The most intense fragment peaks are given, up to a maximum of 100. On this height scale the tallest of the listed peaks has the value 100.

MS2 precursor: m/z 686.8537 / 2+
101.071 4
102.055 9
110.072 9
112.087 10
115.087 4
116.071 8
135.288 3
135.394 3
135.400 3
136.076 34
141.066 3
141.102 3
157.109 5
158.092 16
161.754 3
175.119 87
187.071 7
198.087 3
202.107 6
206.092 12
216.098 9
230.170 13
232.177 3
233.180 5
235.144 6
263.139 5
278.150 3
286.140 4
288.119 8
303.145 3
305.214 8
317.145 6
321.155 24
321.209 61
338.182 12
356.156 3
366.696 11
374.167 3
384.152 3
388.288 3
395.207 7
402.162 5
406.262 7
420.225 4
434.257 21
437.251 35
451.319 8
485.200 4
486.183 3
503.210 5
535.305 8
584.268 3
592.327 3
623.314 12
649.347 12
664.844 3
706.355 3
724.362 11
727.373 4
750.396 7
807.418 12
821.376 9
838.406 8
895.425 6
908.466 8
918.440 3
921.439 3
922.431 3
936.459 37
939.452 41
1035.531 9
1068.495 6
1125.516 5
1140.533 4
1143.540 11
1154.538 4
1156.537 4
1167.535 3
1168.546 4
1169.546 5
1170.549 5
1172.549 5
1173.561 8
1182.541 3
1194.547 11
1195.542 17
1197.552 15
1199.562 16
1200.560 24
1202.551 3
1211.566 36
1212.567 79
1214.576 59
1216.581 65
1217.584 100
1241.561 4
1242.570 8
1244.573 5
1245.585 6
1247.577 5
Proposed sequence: (+304.21)-ETNTGEVYR (prob. 0.99)
Modified residues: a TMTpro tag on the N-terminus
Elemental formula: C52[13C]7H94N14[15N]2O21
Error: -1.9 ppm
Matched intensity: 39%
Bond coverage: 8 of 8
Protein match: Small nuclear ribonucleoprotein Sm D3 (SNRPD3, P62318)
Residues: 21-29
Species: Homo sapiens
Neutral mass: 1371.693 Da
Peptide ends: one end was not made by the enzyme
Residues whose order the peaks leave open: none
Labelled peaks:
y1 175.12
y8 939.45
b6 936.46
y3 437.25
imm(Y) 136.08
y2-NH3 321.16
b1 434.26
y1-NH3 158.09
b3 649.35
y5 623.31
y2 338.18
b5 807.42
y6 724.36
imm(R-NH3) 112.09
b7 1035.53
imm(E) 102.06
y7-NH3 821.38
y7 838.41
int(TGE) 288.12
a6 908.47
cleaved tag 305.21
b2 535.31
b4 750.40
a1 406.26
int(TNT) 317.15
y1-H2O 157.11
int(NTGE) 402.16
y3-NH3 420.23
int(GEV) 286.14
int(TNTG) 374.17
y6-H2O 706.36
b6-H2O 918.44
y8-H2O 921.44
y8-NH3 922.43

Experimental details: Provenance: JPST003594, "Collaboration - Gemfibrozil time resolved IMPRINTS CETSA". The sample was obtained from Homo sapiens. Time-resolved IMPRINTS-CETSA (thermal shift proteomics) study of PC3 prostate cancer cells treated with 1 mM gemfibrozil, to find proteins whose thermal stability changes over time after treatment. DMSO control and four treatment times (30 min, 2 h, 6 h, 12 h) in three biological replicates were TMT16-multiplexed per heating temperature and fractionated before LC-MS. Experimental condition: strain: PC3; fraction: 18. Protease used: trypsin. Which instrument and fragmentation? Q Exactive and HCD.